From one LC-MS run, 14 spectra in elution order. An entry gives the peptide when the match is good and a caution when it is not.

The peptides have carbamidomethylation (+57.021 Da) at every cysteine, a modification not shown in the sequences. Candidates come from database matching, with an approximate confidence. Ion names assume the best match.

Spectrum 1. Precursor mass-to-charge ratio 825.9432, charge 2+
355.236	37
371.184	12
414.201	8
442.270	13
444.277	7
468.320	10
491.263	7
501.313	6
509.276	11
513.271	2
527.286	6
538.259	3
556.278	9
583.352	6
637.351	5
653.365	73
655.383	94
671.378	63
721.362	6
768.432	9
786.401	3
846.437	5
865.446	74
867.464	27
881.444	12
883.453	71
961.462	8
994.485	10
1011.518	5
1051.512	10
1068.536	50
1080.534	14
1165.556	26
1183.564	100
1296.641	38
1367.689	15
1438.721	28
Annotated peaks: [(1183.564, "y12"), (865.446, "y9-H2O"), (653.365, "y7-H2O"), (883.453, "y9"), (671.378, "y7"), (1068.536, "y11"), (1296.641, "y13"), (355.236, "b4"), (1438.721, "y15"), (1165.556, "y12-H2O"), (1367.689, "y14"), (1051.512, "y11-NH3"), (468.320, "b5"), (994.485, "y10-NH3"), (768.432, "b8"), (414.201, "internal IDGQ"), (444.277, "y4"), (583.352, "b6"), (1011.518, "y10"), (786.401, "y8")]
Candidate: LVAAIDGQPDP(ox)GGPTVK, 65%

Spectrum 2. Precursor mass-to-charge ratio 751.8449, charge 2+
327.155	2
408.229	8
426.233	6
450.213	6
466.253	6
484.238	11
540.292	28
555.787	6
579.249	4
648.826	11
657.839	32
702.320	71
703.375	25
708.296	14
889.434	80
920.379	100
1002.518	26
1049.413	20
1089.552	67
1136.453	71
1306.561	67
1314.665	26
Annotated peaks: [(920.379, "y7"), (702.320, "y12^2"), (1136.453, "y9"), (1306.561, "y11"), (1049.413, "y8"), (708.296, "y5"), (450.213, "y3"), (579.249, "y4")]
Candidate: VPGLSEPDEEGW(diox)R, 85%
Precursor mass error: +4.5 ppm | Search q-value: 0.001 | Order not shown by the fragments: G3-L4, P7-D8, G11-R13

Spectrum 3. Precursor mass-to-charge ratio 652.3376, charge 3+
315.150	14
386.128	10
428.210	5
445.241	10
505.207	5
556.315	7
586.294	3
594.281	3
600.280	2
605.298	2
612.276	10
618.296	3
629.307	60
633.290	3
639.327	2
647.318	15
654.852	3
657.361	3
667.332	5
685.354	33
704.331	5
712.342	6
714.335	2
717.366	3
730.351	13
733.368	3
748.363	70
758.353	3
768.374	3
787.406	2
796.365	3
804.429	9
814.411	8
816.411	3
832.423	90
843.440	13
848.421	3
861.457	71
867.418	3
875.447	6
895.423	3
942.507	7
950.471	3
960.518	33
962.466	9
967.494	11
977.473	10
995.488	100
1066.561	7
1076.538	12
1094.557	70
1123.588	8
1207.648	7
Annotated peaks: [(995.488, "b8"), (832.423, "b7"), (861.457, "y7"), (748.363, "y6"), (1094.557, "b9"), (629.307, "y5-H2O"), (685.354, "b6"), (960.518, "y8"), (647.318, "y5"), (315.150, "y5-H2O^2"), (730.351, "y6-H2O"), (843.440, "y7-H2O"), (1076.538, "b9-H2O"), (967.494, "a8"), (445.241, "y4"), (977.473, "b8-H2O"), (804.429, "a7"), (1123.588, "y9"), (814.411, "y13^2"), (942.507, "y8-H2O"), (1066.561, "a9"), (1207.648, "b10"), (556.315, "b5"), (667.332, "b6-H2O"), (428.210, "y4-NH3"), (505.207, "internal TW(ox)NS"), (654.852, "b11^2"), (657.361, "a6")]
Candidate: KAQVEEFYVITW(ox)NSPK, 75%

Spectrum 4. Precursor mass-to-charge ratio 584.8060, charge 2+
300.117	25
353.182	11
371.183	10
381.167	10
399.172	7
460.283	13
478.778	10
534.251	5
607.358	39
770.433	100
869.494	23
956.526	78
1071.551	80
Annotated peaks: [(770.433, "y6"), (1071.551, "y9"), (956.526, "y8"), (607.358, "y5"), (300.117, "b3"), (869.494, "y7"), (460.283, "y4")]
Candidate: PDSVYFVVSR, 99%
Precursor mass error: +4.3 ppm | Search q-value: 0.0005 | Order not shown by the fragments: V7-R10

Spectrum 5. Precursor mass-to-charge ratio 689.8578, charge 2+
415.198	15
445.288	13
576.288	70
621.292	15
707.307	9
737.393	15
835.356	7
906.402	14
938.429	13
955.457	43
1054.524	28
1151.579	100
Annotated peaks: [(1151.579, "y10"), (576.288, "y10^2"), (955.457, "y8"), (1054.524, "y9"), (415.198, "internal PVW(diox)"), (737.393, "y7"), (938.429, "y8-NH3"), (707.307, "internal PVW(diox)YE")]
Candidate: NLPVW(diox)YEAGAVK, 40%

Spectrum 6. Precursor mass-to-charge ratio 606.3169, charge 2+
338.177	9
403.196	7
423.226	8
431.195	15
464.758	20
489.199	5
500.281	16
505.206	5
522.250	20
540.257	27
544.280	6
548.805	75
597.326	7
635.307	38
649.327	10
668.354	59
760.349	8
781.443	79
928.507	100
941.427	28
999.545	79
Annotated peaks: [(928.507, "y6"), (999.545, "y7"), (781.443, "y5"), (548.805, "y8^2"), (668.354, "y4"), (540.257, "y3"), (522.250, "y3-H2O"), (464.758, "y6^2"), (500.281, "y7^2"), (431.195, "b4"), (544.280, "b5")]
Candidate: DPAFLKW(ox)YR, 75%

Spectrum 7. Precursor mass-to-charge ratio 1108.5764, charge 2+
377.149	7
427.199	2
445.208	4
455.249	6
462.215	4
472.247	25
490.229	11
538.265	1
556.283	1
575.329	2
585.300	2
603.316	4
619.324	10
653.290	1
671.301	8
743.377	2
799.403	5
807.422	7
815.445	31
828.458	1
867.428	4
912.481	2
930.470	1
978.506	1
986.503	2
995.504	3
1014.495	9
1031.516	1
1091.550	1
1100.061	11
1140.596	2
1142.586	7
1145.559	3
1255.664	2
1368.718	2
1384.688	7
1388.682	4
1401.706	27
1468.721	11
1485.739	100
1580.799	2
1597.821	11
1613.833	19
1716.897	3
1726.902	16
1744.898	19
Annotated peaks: [(1485.739, "y14"), (815.445, "y7"), (1401.706, "b13"), (472.247, "y4"), (1613.833, "y15"), (1744.898, "b16"), (1726.902, "y16"), (1100.061, "prec-NH3^2"), (490.229, "b4"), (1597.821, "b15"), (1468.721, "y14-NH3"), (619.324, "y5"), (1014.495, "y9-NH3"), (807.422, "y15^2"), (377.149, "b3"), (1384.688, "b13-NH3"), (799.403, "b15^2"), (603.316, "b5"), (1388.682, "y13"), (1145.559, "y10"), (1716.897, "a16"), (1580.799, "b15-NH3"), (743.377, "y14^2"), (912.481, "b17-H2O^2"), (585.300, "b5-H2O"), (978.506, "b18^2"), (1031.516, "y9"), (828.458, "b7"), (930.470, "y8")]
Candidate: W(kyn)ADIIKPGSVNTDPVFPNNK, 85%
Precursor mass error: +4.9 ppm | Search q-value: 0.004 | Order not shown by the fragments: W1-D3, G8-V10, P14-V15, P17-N18, N19-K20

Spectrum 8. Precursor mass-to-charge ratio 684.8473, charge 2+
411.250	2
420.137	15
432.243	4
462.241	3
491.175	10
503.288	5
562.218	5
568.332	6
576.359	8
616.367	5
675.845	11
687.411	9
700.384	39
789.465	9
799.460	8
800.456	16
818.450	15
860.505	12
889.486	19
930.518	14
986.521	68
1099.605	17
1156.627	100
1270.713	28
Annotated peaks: [(889.486, "y9"), (818.450, "y8"), (675.845, "prec-H2O^2"), (687.411, "y7"), (503.288, "y5"), (616.367, "y6"), (432.243, "y4")]
Candidate: AASSYAMALADVAK, 90%
Precursor mass error: +3.3 ppm | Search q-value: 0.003 | Organism: Arabidopsis thaliana | Peptide ends: one end was not made by the enzyme | Order not shown by the fragments: A1-Y5, D11-K14

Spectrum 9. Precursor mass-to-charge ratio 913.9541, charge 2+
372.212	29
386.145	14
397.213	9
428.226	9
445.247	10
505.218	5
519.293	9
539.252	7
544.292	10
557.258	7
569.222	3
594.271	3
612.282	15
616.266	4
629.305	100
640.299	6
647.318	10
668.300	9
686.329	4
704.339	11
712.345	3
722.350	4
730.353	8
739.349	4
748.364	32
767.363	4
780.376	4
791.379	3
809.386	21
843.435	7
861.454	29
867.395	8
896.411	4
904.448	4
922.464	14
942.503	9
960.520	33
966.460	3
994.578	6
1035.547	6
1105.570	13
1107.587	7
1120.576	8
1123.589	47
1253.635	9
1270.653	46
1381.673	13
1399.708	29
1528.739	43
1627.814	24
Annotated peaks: [(629.305, "y5-H2O"), (1123.589, "y9"), (1270.653, "y10"), (1528.739, "y12"), (960.520, "y8"), (748.364, "y6"), (861.454, "y7"), (1399.708, "y11"), (1627.814, "y13"), (1381.673, "y11-H2O"), (1105.570, "y9-H2O"), (704.339, "b6"), (647.318, "y5"), (445.247, "y4"), (1253.635, "y10-NH3"), (942.503, "y8-H2O"), (867.395, "b7"), (730.353, "y6-H2O"), (539.252, "b5-H2O"), (843.435, "y7-H2O"), (557.258, "b5"), (686.329, "b6-H2O"), (966.460, "b8")]
Candidate: AQVEEFYVITW(ox)NSPK, 70%

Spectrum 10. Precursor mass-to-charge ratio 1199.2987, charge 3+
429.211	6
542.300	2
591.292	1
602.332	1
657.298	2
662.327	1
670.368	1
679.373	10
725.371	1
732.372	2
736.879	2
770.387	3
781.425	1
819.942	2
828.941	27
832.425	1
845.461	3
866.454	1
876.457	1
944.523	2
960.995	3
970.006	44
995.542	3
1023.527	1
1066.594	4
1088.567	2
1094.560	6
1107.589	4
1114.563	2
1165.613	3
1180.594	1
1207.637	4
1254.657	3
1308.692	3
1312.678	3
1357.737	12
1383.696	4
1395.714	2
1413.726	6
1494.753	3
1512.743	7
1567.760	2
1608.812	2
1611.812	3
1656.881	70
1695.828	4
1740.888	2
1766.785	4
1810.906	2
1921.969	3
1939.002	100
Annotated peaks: [(1107.589, "b21-H2O^2"), (1254.657, "b23^2")]
Candidate: AEYLVTGGTSFIDSHVIKSLLEFGHYVRTTVR, 30%

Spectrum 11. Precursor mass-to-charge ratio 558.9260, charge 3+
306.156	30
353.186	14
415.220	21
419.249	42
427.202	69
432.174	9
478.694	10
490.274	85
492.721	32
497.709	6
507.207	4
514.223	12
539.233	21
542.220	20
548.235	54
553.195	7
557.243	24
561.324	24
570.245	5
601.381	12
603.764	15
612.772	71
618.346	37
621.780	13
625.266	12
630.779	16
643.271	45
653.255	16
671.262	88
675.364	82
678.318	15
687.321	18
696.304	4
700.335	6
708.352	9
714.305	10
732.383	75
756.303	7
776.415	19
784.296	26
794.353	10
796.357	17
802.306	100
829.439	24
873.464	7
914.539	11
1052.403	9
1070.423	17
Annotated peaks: [(802.306, "b6"), (671.262, "b5"), (490.274, "y4"), (675.364, "y7"), (643.271, "a5"), (419.249, "y3"), (618.346, "y6"), (306.156, "y2"), (784.296, "b6-H2O"), (561.324, "y5"), (542.220, "b4"), (776.415, "y8"), (653.255, "b5-H2O"), (514.223, "a4"), (873.464, "y9")]
Candidate: EQIFEMPTGGAAIMR with an aluminium ion in place of three protons (+23.958 Da) (unlocalised), 90%

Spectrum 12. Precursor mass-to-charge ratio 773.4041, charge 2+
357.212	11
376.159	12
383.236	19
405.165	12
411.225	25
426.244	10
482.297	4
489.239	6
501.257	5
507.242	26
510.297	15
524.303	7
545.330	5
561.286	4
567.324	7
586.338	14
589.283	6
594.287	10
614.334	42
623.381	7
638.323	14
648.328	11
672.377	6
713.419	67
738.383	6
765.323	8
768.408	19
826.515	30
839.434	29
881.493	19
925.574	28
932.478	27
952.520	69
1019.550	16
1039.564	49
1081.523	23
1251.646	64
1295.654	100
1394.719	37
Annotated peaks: [(1251.646, "b12"), (1039.564, "b10"), (614.334, "b5"), (932.478, "y9"), (881.493, "b8"), (768.408, "b7"), (586.338, "a5"), (489.239, "y4-H2O")]
Candidate: KGEWLPGLASPDYL, 90%
Precursor mass error: +4.0 ppm | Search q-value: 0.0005 | Organism: Arabidopsis thaliana | Peptide ends: one end was not made by the enzyme | Order not shown by the fragments: K1-L5, P6-G7, A9-S10, P11-D12, Y13-L14

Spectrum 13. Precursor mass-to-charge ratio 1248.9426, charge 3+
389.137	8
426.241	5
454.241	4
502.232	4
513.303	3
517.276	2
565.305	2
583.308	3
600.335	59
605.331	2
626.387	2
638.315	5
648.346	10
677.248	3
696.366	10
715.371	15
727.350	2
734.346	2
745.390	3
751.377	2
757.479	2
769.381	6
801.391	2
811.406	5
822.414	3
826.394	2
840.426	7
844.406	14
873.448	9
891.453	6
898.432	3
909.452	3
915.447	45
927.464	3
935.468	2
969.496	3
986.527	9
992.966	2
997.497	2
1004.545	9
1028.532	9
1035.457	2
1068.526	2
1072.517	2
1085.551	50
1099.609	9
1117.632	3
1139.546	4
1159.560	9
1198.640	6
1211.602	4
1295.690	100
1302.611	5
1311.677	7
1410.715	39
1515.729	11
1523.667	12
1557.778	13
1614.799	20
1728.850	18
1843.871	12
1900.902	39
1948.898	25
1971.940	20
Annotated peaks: [(1295.690, "y12"), (600.335, "y5"), (1085.551, "y10"), (915.447, "y8"), (1900.902, "y18"), (1410.715, "y13"), (1614.799, "y15"), (1971.940, "y19"), (1728.850, "y16"), (715.371, "y6"), (844.406, "y7"), (1557.778, "y14"), (1843.871, "y17"), (648.346, "y12^2"), (1028.532, "y9"), (840.426, "b8"), (769.381, "b7"), (1198.640, "y11"), (1302.611, "b12"), (1139.546, "b11"), (502.232, "b4"), (583.308, "y5-NH3"), (822.414, "b8-H2O"), (909.452, "b9-H2O"), (927.464, "b9"), (898.432, "y8-NH3"), (826.394, "y7-H2O"), (751.377, "b7-H2O"), (1068.526, "y10-NH3")]
Candidate: GEW(ox)LPGLASPDYLTGSLAGDNGFDPLGLAEDPENLK, 55%; or GEWLP(ox)GLASPDYLTGSLAGDNGFDPLGLAEDPENLK, 15%

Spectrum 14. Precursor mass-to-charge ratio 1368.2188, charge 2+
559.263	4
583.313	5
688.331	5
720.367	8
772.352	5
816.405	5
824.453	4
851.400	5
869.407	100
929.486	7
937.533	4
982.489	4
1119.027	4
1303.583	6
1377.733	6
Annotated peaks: none made
Candidate: none found

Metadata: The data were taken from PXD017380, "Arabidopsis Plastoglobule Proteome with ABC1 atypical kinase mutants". Biological source: Arabidopsis thaliana. Conditions of this sample: strain: Col-0; time: 2.5 weeks growth; medium: soil, 16 hour photoperiod. Enzyme used for proteolysis: trypsin. For these measurements the instrument was Q Exactive.